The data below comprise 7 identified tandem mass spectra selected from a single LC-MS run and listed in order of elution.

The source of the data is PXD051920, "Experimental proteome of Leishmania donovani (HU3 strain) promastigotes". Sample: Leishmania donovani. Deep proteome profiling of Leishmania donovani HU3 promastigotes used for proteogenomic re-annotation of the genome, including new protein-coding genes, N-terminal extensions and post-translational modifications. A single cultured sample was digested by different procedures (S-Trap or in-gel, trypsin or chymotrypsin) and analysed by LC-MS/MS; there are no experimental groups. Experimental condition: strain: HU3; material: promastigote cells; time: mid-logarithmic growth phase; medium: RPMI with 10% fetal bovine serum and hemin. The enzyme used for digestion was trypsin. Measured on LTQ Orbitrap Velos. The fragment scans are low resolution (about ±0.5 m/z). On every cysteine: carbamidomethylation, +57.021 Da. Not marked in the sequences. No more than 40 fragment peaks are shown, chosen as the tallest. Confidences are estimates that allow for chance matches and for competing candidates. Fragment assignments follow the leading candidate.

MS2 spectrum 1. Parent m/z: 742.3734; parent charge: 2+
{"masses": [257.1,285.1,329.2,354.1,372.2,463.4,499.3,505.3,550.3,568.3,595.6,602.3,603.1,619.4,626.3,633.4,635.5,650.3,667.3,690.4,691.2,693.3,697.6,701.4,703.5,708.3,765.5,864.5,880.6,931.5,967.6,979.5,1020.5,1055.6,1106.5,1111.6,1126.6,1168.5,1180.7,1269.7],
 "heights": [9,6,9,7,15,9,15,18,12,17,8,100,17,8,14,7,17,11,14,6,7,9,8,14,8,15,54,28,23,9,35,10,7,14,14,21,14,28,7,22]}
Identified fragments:
505.3  y5
602.3  y6
765.5  y7
880.6  y8
967.6  y9
1111.6  y11
1168.5  y12
1269.7  y13
635.5  y13++
979.5  b10
499.3  b6-H2O
701.4  b8-H2O
864.5  b9-H2O
Ranked matches: {"TLTGGSSDYPGSTLK": "99%"}
Chemical formula: C63H102N16O25 | Bonds covered: 8 of 14 | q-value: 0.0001 | Neutral mass: 1482.732 Da

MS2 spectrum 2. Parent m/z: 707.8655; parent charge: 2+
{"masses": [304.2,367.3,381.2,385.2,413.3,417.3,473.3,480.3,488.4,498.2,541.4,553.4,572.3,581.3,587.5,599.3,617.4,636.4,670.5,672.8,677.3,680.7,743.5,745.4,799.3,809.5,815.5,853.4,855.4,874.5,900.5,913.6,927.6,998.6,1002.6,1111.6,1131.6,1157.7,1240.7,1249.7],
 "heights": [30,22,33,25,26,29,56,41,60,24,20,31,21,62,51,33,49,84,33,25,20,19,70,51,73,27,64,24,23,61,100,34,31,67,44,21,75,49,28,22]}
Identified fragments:
304.2  y2
417.3  y3
488.4  y4
617.4  y5
745.4  y6
874.5  y7
1002.6  y8
1131.6  y9
672.8  y11++
413.3  b4
541.4  b5
670.5  b6
927.6  b8
998.6  b9
1111.6  b10
1240.7  b11
385.2  a4
Ranked matches: {"ALVEQEQEALER": "99%"}
Chemical formula: C59H99N17O23 | Bonds covered: 10 of 11 | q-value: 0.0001 | Neutral mass: 1413.716 Da

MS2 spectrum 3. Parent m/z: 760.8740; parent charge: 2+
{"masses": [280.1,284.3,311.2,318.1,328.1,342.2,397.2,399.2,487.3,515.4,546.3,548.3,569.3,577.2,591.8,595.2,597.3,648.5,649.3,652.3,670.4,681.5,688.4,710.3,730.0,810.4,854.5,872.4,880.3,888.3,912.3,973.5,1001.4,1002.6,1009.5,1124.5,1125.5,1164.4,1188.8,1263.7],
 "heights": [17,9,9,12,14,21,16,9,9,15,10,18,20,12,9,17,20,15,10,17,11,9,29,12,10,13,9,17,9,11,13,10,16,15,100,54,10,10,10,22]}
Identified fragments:
595.2  y5
710.3  y6
912.3  y8
1009.5  y9
1124.5  y10
284.3  b3
397.2  b4
1125.5  y10 iso1
Ranked matches: {"AVLLDPSDDGEYAR": "90%"}
Chemical formula: C65H101N17O25 | Bonds covered: 6 of 13 | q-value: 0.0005 | Neutral mass: 1519.733 Da

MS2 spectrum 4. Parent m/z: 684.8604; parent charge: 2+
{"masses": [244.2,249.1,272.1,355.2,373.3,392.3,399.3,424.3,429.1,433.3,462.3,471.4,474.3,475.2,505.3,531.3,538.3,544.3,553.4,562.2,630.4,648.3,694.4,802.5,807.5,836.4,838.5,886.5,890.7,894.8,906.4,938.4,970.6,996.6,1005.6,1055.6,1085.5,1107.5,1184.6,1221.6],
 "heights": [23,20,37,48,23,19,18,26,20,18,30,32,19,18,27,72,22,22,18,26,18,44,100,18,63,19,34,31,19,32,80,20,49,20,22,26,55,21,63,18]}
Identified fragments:
244.2  y2
373.3  y3
474.3  y4
531.3  y5
694.4  y6
807.5  y7
970.6  y8
1085.5  y9
1184.6  y10
399.3  b4
562.2  b5
838.5  b7
996.6  b9
355.2  y3-H2O
544.3  b5-H2O
1107.5  b10-H2O
Ranked matches: {"LAVDYIYGTEPK": "99%"}
Chemical formula: C64H97N13O20 | Bonds covered: 9 of 11 | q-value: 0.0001 | Neutral mass: 1367.706 Da

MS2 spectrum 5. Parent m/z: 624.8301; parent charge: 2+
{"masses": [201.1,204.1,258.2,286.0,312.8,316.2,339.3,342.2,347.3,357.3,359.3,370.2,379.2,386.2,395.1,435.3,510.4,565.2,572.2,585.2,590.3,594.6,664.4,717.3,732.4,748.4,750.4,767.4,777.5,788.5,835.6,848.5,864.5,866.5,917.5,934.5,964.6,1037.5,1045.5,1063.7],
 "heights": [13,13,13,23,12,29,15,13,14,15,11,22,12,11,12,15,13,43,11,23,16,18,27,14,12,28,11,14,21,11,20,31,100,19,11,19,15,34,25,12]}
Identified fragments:
664.4  y4
777.5  y5
848.5  y6
748.4  b7
Ranked matches: {"VIGMALYYYR": "90%"}
Chemical formula: C60H89N13O14S | Bonds covered: 4 of 9 | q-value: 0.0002 | Neutral mass: 1247.646 Da

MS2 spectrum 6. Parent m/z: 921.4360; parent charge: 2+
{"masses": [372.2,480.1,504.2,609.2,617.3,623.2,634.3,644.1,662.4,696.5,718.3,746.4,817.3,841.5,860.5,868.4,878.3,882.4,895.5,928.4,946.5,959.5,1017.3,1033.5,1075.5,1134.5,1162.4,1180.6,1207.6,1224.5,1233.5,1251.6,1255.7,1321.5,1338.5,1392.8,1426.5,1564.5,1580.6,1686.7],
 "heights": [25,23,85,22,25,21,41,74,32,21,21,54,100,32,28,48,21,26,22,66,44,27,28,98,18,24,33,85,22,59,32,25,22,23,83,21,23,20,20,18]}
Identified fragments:
617.3  y5
746.4  y6
817.3  y7
946.5  y8
1033.5  y9
1180.6  y10
1251.6  y11
1338.5  y12
662.4  b7
372.2  y3-H2O
1321.5  y12-NH3
878.3  b9-H2O
1207.6  b12-H2O
634.3  a7
504.2  y4 or b5
Ranked matches: {"GVEAFSAFSEAELNENK": "99%"}
Chemical formula: C80H120N20O30 | Bonds covered: 8 of 16 | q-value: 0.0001 | Neutral mass: 1840.857 Da

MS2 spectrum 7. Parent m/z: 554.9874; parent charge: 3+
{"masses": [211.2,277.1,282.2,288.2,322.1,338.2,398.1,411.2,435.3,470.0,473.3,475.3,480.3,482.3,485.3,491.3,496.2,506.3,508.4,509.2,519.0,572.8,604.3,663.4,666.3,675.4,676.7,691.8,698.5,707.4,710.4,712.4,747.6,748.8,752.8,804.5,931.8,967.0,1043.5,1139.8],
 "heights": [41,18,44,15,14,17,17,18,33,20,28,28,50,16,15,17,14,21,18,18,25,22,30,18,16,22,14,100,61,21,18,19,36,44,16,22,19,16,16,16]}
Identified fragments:
338.2  y2
475.3  y3
604.3  y4
675.4  y5
1043.5  y9
691.8  y12++
747.6  y13++
282.2  b3
804.5  b8
663.4  b13++
Ranked matches: {"APLPQLLAALAEHYR": "99%"}
Chemical formula: C77H123N21O20 | Bonds covered: 8 of 14 | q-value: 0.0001 | Neutral mass: 1661.940 Da